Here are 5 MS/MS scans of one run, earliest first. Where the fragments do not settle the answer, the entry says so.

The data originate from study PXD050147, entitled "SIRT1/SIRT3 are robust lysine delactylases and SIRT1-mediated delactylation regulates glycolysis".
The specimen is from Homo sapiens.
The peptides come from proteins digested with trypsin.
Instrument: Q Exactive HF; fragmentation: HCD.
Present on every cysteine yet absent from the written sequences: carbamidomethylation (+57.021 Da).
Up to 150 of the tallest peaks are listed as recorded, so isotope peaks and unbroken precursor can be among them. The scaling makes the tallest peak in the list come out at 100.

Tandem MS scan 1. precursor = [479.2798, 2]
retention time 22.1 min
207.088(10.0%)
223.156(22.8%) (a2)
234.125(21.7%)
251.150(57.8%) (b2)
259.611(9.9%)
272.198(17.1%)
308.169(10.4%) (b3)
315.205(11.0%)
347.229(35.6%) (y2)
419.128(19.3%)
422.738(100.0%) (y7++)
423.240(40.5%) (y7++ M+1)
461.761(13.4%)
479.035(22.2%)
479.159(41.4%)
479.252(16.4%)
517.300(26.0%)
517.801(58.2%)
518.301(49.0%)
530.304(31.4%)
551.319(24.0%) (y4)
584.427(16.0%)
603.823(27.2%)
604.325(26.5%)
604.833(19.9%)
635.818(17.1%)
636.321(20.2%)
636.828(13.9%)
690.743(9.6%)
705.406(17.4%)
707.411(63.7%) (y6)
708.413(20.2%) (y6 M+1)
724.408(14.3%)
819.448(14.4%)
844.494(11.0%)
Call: IHGVGFK(+72.02)K, 70%; else IHGVGFKK(+72.02), 15%
Localization is not certain.
Observed mass: 956.545 Da

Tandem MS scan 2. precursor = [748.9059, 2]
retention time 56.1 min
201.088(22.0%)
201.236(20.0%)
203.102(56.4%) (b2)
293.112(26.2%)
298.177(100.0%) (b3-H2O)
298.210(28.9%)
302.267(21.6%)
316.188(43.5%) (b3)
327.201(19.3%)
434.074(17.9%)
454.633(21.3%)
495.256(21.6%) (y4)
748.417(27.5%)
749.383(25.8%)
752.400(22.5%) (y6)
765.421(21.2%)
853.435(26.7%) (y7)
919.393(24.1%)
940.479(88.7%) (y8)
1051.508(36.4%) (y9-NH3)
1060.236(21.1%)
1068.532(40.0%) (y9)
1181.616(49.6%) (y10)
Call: TTILQSTGK(+72.02)NFSK, 75%
Observed mass: 1495.797 Da

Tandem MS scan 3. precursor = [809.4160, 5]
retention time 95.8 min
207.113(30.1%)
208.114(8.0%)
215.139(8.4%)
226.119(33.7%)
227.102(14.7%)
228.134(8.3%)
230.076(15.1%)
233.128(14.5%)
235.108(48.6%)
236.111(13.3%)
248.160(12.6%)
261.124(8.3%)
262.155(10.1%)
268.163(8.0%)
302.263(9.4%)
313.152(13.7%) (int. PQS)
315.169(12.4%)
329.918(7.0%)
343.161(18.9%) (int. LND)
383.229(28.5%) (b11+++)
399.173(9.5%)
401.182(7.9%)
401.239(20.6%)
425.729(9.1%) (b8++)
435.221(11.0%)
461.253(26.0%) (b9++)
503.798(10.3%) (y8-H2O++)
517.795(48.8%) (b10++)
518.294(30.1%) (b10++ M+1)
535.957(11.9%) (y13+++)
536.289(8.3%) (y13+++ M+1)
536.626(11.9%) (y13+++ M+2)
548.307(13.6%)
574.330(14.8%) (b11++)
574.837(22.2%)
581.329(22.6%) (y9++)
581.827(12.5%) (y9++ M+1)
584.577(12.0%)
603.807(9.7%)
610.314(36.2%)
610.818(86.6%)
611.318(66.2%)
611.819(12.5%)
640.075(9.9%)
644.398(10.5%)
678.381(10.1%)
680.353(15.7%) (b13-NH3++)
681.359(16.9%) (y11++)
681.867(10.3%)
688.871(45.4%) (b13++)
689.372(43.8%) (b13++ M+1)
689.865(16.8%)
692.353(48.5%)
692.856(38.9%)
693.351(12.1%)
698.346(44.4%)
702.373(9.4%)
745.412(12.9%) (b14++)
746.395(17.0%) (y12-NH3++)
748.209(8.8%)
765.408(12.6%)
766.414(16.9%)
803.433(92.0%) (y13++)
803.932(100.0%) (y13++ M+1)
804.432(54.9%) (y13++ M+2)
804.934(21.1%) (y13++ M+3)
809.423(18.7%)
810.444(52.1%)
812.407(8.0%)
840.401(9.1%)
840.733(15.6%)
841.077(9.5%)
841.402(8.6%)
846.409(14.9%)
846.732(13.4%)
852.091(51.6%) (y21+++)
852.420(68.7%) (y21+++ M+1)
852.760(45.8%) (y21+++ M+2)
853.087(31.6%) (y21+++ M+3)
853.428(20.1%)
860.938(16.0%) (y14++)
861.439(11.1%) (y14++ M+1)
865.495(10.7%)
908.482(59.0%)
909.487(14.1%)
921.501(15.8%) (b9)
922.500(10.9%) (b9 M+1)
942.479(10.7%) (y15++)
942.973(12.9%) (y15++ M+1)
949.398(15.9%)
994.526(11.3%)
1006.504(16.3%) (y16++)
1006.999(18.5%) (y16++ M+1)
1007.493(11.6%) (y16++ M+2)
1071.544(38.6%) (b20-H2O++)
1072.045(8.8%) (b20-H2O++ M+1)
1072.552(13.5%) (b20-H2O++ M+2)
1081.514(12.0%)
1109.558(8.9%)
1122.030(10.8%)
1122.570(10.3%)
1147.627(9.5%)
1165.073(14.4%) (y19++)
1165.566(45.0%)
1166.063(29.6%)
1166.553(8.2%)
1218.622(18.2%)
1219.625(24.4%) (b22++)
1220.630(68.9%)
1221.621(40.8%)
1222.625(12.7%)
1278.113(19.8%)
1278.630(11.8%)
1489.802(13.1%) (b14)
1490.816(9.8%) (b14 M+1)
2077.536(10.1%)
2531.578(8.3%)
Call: KPGYHAPVALLNDIPQSTEQYDPFAEHRPPK(+72.02)IADR, 35%
Observed mass: 4042.044 Da

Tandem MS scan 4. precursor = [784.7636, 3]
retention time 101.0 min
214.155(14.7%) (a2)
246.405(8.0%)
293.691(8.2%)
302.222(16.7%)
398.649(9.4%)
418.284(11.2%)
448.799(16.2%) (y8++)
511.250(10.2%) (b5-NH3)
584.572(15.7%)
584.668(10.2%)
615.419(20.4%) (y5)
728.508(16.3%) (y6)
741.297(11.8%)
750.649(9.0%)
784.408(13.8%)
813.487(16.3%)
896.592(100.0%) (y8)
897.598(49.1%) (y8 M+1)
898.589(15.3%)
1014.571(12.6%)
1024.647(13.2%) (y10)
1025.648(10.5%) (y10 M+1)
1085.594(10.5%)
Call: QIANTK(+72.02)GNENANGAPAITLLIR picked at isotope +1, 40%
Observed mass: 2351.269 Da (M+1 peak)

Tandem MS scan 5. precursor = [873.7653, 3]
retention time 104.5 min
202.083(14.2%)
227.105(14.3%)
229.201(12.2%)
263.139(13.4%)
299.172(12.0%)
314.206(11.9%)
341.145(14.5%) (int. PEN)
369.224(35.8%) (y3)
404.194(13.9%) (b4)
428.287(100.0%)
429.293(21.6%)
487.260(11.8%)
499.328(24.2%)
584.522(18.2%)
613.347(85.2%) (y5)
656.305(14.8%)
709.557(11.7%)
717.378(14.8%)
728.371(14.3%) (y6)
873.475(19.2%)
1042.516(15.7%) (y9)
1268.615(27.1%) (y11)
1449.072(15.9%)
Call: FGAQFK(+72.02)LQ(+0.98)PSSSPENSLDPFPPR, 25%; else FGAQFK(+72.02)LQPSSSPENSLDPFPPR picked at isotope +1, 5%
A deamidated peptide is hard to tell from a heavier isotope of the unmodified one.
Observed mass: 2618.274 Da